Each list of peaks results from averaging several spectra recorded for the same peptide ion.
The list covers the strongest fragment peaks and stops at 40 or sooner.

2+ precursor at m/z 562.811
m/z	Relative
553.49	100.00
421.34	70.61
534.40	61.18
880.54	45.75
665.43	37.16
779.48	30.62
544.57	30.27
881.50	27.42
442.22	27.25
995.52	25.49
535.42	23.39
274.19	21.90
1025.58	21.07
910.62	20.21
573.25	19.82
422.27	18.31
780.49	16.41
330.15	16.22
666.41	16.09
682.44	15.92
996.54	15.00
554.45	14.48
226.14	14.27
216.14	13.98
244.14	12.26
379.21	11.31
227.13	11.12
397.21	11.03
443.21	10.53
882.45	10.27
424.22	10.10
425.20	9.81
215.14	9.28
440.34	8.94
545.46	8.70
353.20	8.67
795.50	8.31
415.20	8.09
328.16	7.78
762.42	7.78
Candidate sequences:
* VDDIELSL(+6)SK | 99%
Modifications: a heavy SILAC label on L8; Elemental formula: C42[13C]6H83N11O19; Share of listed intensity explained: 36%; Backbone bonds with an ion: 7 of 9; Source protein: Glutamate-pyruvate aminotransferase AlaA (alaA, P0A959)
Fragment matches: 215.14 (b2), 216.14 (y2-H2O), 330.15 (b3), 353.20 (y3), 415.20 (a4), 440.34 (y4), 443.21 (b4), 553.49 (y5), 554.45 (y5 13C), 665.43 (y6-NH3), 666.41 (y6-NH3 13C), 682.44 (y6), 795.50 (y7), 910.62 (y8), 1025.58 (y9)

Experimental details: The biological source of the sample is Escherichia coli. Note that fragmentation was by HCD. Fragment tolerance: 0.5 m/z.